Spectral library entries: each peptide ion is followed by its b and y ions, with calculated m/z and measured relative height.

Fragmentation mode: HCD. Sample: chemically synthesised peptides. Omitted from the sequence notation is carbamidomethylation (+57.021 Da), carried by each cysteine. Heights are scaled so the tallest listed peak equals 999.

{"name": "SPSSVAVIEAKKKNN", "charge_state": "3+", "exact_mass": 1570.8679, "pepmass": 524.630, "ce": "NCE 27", "mz": [133.061, 185.092, 247.104, 272.124, 351.716, 359.156, 375.199, 416.238, 458.225, 472.780, 503.294, 522.314, 529.262, 557.833, 607.367, 631.389, 650.883, 694.399, 702.426, 742.925, 831.468, 944.552], "abundance": [60, 320, 20, 50, 80, 30, 20, 20, 30, 40, 30, 80, 20, 280, 170, 30, 270, 999, 30, 80, 30, 30], "ann": ["y1", "b2", "y2", "b3", "y6++", "b4", "y3", "y7++", "b5", "y8++", "y4", "y9++", "b6", "y10++", "y11++", "y5", "y12++", "y13++", "y6", "y14++", "y7", "y8"]}

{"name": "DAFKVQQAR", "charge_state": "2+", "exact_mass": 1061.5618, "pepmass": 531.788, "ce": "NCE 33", "mz": [175.119, 187.071, 246.156, 334.140, 365.222, 374.215, 438.756, 462.235, 474.275, 502.273, 561.303, 601.342, 689.362, 729.437, 876.505], "abundance": [100, 110, 50, 50, 280, 100, 240, 20, 120, 519, 80, 999, 10, 440, 120], "ann": ["y1", "b2", "y2", "b3", "y6++", "y3", "y7++", "b4", "y8++", "y4", "b5", "y5", "b6", "y6", "y7"]}

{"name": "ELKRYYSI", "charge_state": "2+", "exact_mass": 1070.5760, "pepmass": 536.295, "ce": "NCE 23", "mz": [132.102, 219.134, 243.134, 415.232, 427.232, 470.748, 471.774, 701.362, 829.457, 853.457, 940.489], "abundance": [180, 639, 120, 330, 220, 999, 959, 290, 360, 420, 110], "ann": ["y1", "y2", "b2", "y6++", "b6++", "b7++", "y7++", "y5", "y6", "b6", "b7"]}